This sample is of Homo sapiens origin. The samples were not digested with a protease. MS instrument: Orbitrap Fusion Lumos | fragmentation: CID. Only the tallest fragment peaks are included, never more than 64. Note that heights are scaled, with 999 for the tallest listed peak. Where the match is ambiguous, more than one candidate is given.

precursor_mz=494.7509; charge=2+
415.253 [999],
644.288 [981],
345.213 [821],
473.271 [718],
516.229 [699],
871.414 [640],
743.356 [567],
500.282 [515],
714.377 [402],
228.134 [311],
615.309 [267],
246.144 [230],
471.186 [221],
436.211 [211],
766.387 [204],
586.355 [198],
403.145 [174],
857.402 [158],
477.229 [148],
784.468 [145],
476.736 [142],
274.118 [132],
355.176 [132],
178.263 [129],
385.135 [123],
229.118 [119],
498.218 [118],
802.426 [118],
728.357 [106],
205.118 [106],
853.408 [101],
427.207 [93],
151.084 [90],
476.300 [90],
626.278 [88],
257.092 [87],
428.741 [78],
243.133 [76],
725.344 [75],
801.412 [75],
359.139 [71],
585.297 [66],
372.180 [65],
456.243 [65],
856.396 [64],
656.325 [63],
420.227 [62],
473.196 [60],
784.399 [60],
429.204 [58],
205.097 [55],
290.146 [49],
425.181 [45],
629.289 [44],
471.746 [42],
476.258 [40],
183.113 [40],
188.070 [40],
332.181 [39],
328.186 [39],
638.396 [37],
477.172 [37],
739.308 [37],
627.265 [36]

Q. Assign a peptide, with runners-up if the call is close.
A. DASEIQVQV (prob. 0.99)

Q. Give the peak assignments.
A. 228.13 [y2-H2O], 229.12 [y2-NH3], 243.13 [int EI], 246.14 [y2], 328.19 [y3-NH3], 345.21 [y3], 385.14 [b4-H2O], 403.15 [b4], 456.24 [y4-NH3], 473.27 [y4], 498.22 [b5-H2O], 516.23 [b5], 586.36 [y5], 626.28 [b6-H2O], 627.27 [b6-NH3], 644.29 [b6], 725.34 [b7-H2O], 743.36 [b7], 802.43 [y7], 853.41 [b8-H2O], 871.41 [b8]

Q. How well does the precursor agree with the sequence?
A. Theoretical m/z 494.7509; mass error 0.0 ppm.

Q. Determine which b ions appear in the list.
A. b4, b5, b6, b7 and b8.

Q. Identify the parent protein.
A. DNA ligase 1 (LIG1, P18858), residues 647 to 655.

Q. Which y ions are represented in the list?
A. y2, y3, y4, y5 and y7.